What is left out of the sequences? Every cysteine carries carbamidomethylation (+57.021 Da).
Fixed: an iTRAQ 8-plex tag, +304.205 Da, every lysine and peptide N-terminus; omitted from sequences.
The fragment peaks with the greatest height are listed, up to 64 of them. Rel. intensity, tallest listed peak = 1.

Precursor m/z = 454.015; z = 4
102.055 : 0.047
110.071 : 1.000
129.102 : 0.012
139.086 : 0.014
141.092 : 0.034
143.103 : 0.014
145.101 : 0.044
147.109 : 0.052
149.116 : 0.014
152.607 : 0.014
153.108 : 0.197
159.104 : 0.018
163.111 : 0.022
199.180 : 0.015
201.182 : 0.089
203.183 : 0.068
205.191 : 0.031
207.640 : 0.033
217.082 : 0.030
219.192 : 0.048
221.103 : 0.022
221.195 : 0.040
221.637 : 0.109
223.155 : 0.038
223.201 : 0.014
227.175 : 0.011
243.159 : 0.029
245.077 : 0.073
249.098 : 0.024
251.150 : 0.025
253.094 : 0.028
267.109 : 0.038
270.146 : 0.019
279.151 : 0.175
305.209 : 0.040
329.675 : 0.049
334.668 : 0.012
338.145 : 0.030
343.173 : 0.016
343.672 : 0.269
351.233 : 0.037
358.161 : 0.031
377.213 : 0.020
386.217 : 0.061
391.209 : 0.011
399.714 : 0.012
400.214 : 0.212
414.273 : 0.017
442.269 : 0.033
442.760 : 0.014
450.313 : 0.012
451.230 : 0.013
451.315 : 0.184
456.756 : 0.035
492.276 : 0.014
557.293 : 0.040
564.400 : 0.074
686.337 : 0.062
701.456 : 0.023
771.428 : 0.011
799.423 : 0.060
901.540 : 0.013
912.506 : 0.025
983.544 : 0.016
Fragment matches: {"y1+ +K": 451.315, "y2+ +I": 564.400, "y3+ +H": 701.456, "y3++": 351.233, "y5+ +AE": 901.540, "b1+ +H": 442.269, "b1++": 221.637, "b2+ +D": 557.293, "b2++": 279.151, "b3+ +E": 686.337, "b3++": 343.672, "b4+ +L": 799.423, "b4++": 400.214, "b5+ +L": 912.506, "b5++": 456.756, "b6+ +A": 983.544, "b6++": 492.276, "y5-NH3++": 442.760, "b2-H2O++": 270.146, "b3-H2O++": 334.668, "b4-H2O++": 391.209, "a1+": 414.273, "a4+": 771.428, "int. LL-CO": 199.180, "int. DE-CO": 217.082, "int. HI-CO": 223.155, "int. LL": 227.175, "int. DE": 245.077, "int. EH-H2O": 249.098, "int. HI": 251.150, "int. EH": 267.109, "int. AEH": 338.145, "int. DEL": 358.161, "int. LAEH": 451.230, "immonium E": 102.055, "immonium H": 110.071, "tag ion": 305.209}
Assignment: HDELLAEHIK 99%
PTMs: only the fixed ones
Calculated monoisotopic mass: 1812.0355 Da
Matched intensity: 74%
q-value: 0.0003
Neutral mass: 1812.031 Da
Order not fixed by the main ion series: none

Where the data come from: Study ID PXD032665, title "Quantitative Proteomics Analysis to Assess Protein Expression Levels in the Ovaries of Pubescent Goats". The material is from Capra hircus. Conditions of this sample: strain: Anhui white goat; material: ovary; itraq mix: prepubertal and pubertal ovaries. Digestion enzyme: trypsin. The data come from Q Exactive HF.